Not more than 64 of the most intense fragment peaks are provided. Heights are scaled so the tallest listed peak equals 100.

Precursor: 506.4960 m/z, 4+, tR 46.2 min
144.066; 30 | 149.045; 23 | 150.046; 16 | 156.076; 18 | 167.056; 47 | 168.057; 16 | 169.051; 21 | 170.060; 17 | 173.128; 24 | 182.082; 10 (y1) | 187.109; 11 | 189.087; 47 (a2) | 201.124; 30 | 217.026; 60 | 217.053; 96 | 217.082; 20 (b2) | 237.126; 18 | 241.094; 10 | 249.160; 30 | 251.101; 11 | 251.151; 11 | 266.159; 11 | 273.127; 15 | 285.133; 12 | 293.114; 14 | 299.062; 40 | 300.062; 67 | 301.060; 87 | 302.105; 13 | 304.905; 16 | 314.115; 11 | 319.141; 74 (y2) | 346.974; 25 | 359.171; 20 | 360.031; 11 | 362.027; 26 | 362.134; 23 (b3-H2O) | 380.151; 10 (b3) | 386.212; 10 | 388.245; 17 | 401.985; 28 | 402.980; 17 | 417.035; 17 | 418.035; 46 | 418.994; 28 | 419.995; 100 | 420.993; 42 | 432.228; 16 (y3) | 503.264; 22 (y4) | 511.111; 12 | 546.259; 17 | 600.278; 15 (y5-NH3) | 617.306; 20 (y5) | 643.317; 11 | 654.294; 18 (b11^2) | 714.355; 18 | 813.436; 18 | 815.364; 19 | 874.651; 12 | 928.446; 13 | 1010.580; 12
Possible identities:
  DTYIFHKSEADVNAIHY (99%)
Modified residues: none
Chemical formula: C92H131N23O29
Calculated monoisotopic mass: 2021.9483 Da
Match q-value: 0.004
Species: Hermetia illucens

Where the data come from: Taxon: Hermetia illucens. Experimental condition: material: whole larvae; time: fifth-instar larvae, 24 h after challenge; treatment: untreated control; extract: 8 M urea lysate, ultrafiltration filtrate (peptides). Data were acquired on peptides that had not been treated with a protease. Which instrument and fragmentation? Q Exactive HF-X and HCD.